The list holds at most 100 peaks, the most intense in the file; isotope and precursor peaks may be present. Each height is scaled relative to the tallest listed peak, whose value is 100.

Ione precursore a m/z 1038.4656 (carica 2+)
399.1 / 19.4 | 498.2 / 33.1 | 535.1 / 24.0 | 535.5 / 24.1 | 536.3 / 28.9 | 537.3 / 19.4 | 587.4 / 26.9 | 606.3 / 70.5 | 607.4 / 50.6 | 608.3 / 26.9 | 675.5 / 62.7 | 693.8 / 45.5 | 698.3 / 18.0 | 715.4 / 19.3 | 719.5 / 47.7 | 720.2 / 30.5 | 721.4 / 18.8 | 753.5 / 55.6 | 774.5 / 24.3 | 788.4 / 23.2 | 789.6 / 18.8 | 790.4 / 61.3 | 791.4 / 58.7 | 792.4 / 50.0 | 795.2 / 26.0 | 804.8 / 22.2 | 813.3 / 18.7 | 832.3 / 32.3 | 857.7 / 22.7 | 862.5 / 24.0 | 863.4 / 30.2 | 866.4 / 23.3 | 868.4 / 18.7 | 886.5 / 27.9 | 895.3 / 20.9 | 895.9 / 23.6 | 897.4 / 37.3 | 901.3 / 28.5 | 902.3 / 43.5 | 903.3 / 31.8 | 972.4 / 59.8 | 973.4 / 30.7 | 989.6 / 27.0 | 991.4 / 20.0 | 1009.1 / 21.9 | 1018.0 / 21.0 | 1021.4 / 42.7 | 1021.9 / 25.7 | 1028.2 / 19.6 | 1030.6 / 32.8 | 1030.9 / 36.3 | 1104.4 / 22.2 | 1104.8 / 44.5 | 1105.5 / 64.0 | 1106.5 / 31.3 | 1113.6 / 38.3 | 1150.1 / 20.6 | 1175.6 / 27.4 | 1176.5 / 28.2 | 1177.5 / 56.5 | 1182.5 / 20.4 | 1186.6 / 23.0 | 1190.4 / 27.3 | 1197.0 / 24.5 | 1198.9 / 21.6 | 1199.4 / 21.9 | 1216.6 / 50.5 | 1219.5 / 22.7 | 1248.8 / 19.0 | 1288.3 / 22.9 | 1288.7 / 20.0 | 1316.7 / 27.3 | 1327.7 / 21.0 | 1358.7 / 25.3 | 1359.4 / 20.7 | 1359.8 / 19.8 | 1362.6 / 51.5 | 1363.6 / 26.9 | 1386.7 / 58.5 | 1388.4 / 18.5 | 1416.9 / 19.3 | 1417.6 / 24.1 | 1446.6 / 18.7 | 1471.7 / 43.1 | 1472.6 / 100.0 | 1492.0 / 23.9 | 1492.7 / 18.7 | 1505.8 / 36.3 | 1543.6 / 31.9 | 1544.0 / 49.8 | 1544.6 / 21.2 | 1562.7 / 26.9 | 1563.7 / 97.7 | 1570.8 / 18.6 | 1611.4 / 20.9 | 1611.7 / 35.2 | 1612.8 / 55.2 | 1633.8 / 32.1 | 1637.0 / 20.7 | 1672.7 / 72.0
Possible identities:
1) GAEWAAEDAADQAALAEGMAK - 0.90
Mods: none; Calculated mass: 2074.9266 Da; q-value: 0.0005; Protein: Uncharacterized protein (AB1Y20_001817, A0AB34KDJ6); Organism: Prymnesium parvum; Stretches of unproven order: G1-E7, D8-A9, Q12-A13, E17-K21
Explained peaks: 535.5 [y5] | 606.3 [y6] | 715.4 [b7] | 719.5 [y7] | 790.4 [y8] | 901.3 [b9] | 972.4 [b10] | 973.4 [b10 isotope] | 989.6 [y10] | 1104.8 [y11] | 1175.6 [y12]

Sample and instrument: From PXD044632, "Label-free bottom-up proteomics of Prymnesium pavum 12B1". This one is from Prymnesium parvum. The sample: strain: 12B1; material: lyophilized cell pellet; extract: tryptic peptides (urea/SDS lysate). Proteins were proteolysed with trypsin. Instrument: Orbitrap Fusion; fragmentation: CID. Low-resolution MS/MS; allow 0.5 m/z on fragment masses.